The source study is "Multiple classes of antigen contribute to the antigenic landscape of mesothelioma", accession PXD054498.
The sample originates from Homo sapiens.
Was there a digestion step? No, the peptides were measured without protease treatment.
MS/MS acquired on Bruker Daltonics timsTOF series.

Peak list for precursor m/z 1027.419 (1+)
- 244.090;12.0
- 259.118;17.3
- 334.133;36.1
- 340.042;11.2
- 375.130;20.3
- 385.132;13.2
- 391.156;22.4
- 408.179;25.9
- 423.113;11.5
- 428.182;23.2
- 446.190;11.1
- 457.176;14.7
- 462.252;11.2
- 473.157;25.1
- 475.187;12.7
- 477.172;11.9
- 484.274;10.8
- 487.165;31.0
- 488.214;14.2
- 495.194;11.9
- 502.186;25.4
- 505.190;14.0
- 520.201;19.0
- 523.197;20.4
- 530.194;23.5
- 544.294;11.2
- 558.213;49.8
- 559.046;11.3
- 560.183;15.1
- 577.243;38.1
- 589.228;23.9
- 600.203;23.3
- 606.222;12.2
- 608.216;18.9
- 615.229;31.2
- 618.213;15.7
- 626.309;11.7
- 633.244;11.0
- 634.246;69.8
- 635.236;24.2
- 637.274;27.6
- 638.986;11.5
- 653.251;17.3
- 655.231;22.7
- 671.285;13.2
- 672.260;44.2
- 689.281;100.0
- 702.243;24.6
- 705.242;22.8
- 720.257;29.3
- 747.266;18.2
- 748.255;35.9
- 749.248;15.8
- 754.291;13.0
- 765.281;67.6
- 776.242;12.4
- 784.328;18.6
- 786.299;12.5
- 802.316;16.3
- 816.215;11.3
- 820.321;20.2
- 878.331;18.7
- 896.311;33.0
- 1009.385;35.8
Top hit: NEFEGGMML
Match probability: 0.99
Mods: none
Chemical formula: C43H66N10O15S2
Share of listed intensity explained: 34%
Protein match: ATP-binding cassette sub-family F member 2 (ABCF2, Q9UG63)
Protein positions: 560-568
Observed mass: 1026.412 Da
Labelled peaks:
244.090 b2
334.133 int. FEG
375.130 int. EGGM
391.156 b3
502.186 b4-H2O
520.201 b4
560.183 b5-NH3
634.246 b6
637.274 y6
747.266 b7-H2O
748.255 b7-NH3
749.248 b7-NH3 M+1
765.281 b7
784.328 y7
878.331 b8-H2O
896.311 b8
1009.385 p-H2O